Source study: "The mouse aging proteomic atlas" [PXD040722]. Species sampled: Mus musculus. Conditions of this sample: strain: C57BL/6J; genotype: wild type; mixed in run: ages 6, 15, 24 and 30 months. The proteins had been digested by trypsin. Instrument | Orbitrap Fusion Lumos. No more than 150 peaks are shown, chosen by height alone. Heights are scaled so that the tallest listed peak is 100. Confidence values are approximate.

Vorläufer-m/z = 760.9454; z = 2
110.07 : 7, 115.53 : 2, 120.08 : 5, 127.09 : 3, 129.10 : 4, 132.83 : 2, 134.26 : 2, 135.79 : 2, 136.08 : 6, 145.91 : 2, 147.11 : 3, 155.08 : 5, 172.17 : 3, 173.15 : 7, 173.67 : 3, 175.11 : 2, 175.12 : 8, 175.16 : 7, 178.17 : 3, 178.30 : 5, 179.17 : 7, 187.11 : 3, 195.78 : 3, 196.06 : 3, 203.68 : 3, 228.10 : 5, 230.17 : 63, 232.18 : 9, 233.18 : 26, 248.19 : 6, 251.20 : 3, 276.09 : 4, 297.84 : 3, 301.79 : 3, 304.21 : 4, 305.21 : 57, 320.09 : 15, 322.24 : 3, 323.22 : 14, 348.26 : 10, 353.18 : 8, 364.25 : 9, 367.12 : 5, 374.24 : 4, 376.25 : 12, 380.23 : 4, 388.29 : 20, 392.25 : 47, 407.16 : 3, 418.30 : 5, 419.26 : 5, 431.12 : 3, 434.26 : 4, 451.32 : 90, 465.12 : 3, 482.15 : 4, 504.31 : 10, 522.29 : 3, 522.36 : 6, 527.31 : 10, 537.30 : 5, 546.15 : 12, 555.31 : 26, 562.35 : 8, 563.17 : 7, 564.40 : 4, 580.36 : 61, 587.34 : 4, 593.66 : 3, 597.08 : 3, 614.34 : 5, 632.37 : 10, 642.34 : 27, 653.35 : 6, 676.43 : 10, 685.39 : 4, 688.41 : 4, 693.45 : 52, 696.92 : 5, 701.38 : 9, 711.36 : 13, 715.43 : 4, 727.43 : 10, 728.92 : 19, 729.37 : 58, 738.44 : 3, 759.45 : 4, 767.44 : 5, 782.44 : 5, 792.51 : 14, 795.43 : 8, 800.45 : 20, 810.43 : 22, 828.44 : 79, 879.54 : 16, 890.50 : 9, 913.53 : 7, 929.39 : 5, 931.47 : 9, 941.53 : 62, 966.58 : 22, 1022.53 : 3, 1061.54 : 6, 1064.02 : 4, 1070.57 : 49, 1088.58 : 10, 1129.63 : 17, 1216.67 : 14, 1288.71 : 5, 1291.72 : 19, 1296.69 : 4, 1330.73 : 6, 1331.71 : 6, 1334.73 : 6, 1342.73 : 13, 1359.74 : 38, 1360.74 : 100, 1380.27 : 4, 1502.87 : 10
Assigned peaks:
451.32: y1 +K(tmtpro)
580.36: y2 +E
693.45: y3 +I
792.51: y4 +V
879.54: y5 +S
966.58: y6 +S
1129.63: y7 +Y
392.25: b1 +(tmtpro)-S
555.31: b2 +Y
642.34: b3 +S
729.37: b4 +S
828.44: b5 +V
941.53: b6 +I
1070.57: b7 +E
562.35: y2-H2O
537.30: b2-H2O
711.36: b4-H2O
810.43: b5-H2O
364.25: a1
527.31: a2
614.34: a3
701.38: a4
800.45: a5
913.53: a6
187.11: internal-SV
136.08: imm. Y
305.21: cleaved tag
Top candidate: (tmtpro)-SYSSVIEK(tmtpro)
Confidence: confident, 99%
Lower-ranked matches: -
Modifications: a TMTpro tag on the N-terminus and a TMTpro tag on K8
Molecular formula: C56[13C]14H115N11[15N]4O21
Error: +1.3 ppm
Matched intensity: 51%
Bond coverage: 7 of 7
Measured neutral mass: 1519.876 Da
Residues the ladder does not order: none